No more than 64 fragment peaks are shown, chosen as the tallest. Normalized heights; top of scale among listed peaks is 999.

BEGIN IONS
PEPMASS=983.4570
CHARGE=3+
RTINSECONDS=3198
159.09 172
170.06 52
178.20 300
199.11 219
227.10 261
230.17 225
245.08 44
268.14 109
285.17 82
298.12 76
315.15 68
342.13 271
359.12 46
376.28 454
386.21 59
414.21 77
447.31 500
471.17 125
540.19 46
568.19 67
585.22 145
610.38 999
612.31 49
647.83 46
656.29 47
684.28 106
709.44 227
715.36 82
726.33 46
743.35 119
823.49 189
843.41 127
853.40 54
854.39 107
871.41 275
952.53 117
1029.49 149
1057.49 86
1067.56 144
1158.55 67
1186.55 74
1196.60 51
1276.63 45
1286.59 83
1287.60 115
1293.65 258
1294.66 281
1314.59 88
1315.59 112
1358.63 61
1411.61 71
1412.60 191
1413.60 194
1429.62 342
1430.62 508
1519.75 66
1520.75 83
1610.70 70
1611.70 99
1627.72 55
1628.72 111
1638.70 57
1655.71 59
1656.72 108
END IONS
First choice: QREPTMQWQEDPEPEDENVYAK[+229.1629] (confident, 99%)
Mods: a TMT 6/10/11-plex tag on K22 | Molecular formula: C124[13C]4H191N32[15N]O45S | Protein match: NADH dehydrogenase [ubiquinone] 1 beta subcomplex subunit 11, mitochondrial (Ndufb11, O09111) | Precursor neutral mass: 2947.349 Da | Order not shown by the fragments: Q1-R2, P4-T5, Q9-E10, P12-E13
Peaks accounted for:
- 376.28: y1 +K[+229.1629]
- 447.31: y2 +A
- 610.38: y3 +Y
- 709.44: y4 +V
- 823.49: y5 +N
- 952.53: y6 +E
- 1067.56: y7 +D
- 1196.60: y8 +E
- 1293.65: y9 +P
- 1519.75: y11 +PE
- 285.17: b2 +QR
- 414.21: b3 +E
- 612.31: b5 +PT
- 743.35: b6 +M
- 871.41: b7 +Q
- 1057.49: b8 +W
- 1314.59: b10 +QE
- 1429.62: b11 +D
- 1655.71: b13 +PE
- 1276.63: y9-NH3
- 268.14: b2-NH3
- 726.33: b6-NH3
- 853.40: b7-H2O
- 854.39: b7-NH3
- 1411.61: b11-H2O
- 1412.60: b11-NH3
- 1638.70: b13-NH3
- 386.21: a3
- 715.36: a6
- 843.41: a7
- 1029.49: a8
- 1286.59: a10
- 1627.72: a13
- 199.11: int. PT
- 227.10: int. EP
- 245.08: int. ED
- 315.15: int. QW
- 342.13: int. EDP
- 359.12: int. DEN
- 471.17: int. EDPE
- 585.22: int. PEDEN
- 684.28: int. PEDENV
- 159.09: imm. W
- 230.17: intact tag
- 1287.60: a10 13C
- 1294.66: y9 13C
- 1315.59: b10 13C
- 1413.60: b11-NH3 13C
- 1430.62: b11 13C
- 1520.75: y11 13C
- 1656.72: b13 13C

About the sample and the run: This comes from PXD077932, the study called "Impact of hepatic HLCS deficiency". Sample origin: Mus musculus. Sample conditions: run type: fraction series; material: liver; genotype: Hlcs floxed; time: 24 h fasted; tmt mix: eGFP-injected control and iCre-injected Hlcs liver knockout; fraction: 13. Digestion protease: trypsin. MS/MS on Orbitrap Fusion Lumos, fragmentation by HCD.